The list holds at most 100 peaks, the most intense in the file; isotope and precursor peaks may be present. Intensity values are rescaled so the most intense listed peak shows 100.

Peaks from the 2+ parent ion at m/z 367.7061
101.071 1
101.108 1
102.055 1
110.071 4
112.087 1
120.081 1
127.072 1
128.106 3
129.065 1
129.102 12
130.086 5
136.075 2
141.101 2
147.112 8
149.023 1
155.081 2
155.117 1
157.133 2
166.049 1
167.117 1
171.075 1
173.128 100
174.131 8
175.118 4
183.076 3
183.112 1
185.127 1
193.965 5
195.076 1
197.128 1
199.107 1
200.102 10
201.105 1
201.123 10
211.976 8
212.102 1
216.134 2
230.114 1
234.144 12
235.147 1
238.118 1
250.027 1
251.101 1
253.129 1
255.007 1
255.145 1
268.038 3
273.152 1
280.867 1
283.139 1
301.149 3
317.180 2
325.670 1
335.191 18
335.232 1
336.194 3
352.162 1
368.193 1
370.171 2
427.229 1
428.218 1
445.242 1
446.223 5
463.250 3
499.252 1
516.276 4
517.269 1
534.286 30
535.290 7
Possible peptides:
* SLAQTSK (very high)
Modifications: none
Molecular formula: C30H55N9O12
Calculated mass: 733.3970 Da
Mass error: +0.9 ppm
Matched intensity: 81%
Backbone bonds with an ion: 5 of 6
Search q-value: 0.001
From protein: NACHT, LRR and PYD domains-containing protein 3 (Nlrp3, Q8R4B8)
Observed mass: 733.398 Da
Residues the ladder does not order: S1-L2
Assignments: 101.071 imm. Q | 101.108 imm. K | 129.102 y1-H2O | 130.086 y1-NH3 | 147.112 y1 | 157.133 int LA-CO | 173.128 a2 | 174.131 a2 isotope | 183.112 b2-H2O | 185.127 int LA | 200.102 int AQ | 201.105 int AQ isotope | 201.123 b2 | 212.102 int QT-H2O | 216.134 y2-H2O | 230.114 int QT | 234.144 y2 | 235.147 y2 isotope | 283.139 int AQT-H2O | 301.149 int AQT | 317.180 y3-H2O | 335.191 y3 | 336.194 y3 isotope | 445.242 y4-H2O | 446.223 y4-NH3 | 463.250 y4 | 516.276 y5-H2O | 534.286 y5 | 535.290 y5 isotope

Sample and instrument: Protein digestion was performed with trypsin. Instrument: Q Exactive HF, HCD.